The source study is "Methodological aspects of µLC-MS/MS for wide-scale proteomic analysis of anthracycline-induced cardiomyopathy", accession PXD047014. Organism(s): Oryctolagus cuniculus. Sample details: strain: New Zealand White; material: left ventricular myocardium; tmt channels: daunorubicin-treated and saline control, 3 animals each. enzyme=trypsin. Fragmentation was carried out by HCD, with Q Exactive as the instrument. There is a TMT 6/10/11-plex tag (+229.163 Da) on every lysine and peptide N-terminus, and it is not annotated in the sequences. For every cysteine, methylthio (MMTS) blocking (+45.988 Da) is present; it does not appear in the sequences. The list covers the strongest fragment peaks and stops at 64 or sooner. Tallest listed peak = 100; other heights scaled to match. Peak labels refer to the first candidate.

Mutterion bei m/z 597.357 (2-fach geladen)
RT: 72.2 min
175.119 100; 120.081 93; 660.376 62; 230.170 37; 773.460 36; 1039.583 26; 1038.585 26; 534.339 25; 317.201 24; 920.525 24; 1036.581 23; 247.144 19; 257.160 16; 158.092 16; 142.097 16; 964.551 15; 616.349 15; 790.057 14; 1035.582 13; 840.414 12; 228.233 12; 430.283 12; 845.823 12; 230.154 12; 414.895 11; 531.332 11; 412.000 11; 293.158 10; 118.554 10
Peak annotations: [(175.119, "y1"), (120.081, "Imm-F"), (660.376, "b4"), (230.170, "whole tag"), (773.460, "b5"), (534.339, "y4"), (317.201, "b1"), (920.525, "b6"), (247.144, "internal FV"), (257.160, "y2-NH3"), (158.092, "y1-NH3"), (430.283, "b2"), (531.332, "b3")]
Best match: SLTELFVR, confident, 99%
Chemical formula: C52[13C]4H93N12[15N]O15; Share of listed intensity explained: 67%; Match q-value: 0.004; From protein: CCA tRNA nucleotidyltransferase 1, mitochondrial (TRNT1, G1SVF9); Protein positions: 208-215; Measured neutral mass: 1192.699 Da